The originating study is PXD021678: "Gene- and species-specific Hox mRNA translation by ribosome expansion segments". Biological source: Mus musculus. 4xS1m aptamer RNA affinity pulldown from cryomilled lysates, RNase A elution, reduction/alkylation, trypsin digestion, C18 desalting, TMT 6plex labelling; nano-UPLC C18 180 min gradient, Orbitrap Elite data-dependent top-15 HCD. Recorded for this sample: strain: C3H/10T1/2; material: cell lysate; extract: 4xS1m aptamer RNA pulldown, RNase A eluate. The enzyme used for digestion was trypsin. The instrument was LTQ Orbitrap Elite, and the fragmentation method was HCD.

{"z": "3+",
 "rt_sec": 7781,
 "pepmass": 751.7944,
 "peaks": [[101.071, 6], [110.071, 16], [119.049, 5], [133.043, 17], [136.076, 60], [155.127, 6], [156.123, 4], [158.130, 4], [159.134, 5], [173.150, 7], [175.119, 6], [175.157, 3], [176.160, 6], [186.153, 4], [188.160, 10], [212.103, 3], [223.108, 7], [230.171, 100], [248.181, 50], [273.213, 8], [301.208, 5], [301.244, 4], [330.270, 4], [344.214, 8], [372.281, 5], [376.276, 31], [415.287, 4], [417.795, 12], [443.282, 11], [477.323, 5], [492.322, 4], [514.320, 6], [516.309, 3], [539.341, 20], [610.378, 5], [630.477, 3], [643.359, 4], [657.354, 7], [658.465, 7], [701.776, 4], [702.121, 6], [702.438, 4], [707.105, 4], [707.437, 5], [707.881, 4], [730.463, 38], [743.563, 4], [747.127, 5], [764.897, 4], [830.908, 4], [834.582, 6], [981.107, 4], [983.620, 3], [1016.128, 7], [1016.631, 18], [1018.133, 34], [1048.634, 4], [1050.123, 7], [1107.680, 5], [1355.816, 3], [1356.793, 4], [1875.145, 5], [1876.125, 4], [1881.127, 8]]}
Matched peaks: {"230.171": "whole tag", "273.213": "a1", "301.208": "b1", "376.276": "y1", "417.795": "y3++", "477.323": "y2", "630.477": "a2", "658.465": "b2", "730.463": "parent-CH4SO+++", "834.582": "y3", "1107.680": "y6"}
Possible sequences:
1. (+229.16)-AK(+229.16)LM(+15.99)EVSADK(+229.16)TK(+229.16) (0.90)
Molecular formula: C88[13C]16H181N19[15N]4O28S
Theoretical neutral mass: 2252.3585 Da
Mass error: +1.3 ppm
From protein: Lupus La protein homolog (Ssb, P32067)
Location: 77-88
Organism: Mus musculus
Neutral mass: 2252.361 Da
Residues whose order the peaks leave open: L3-V6, S7-D9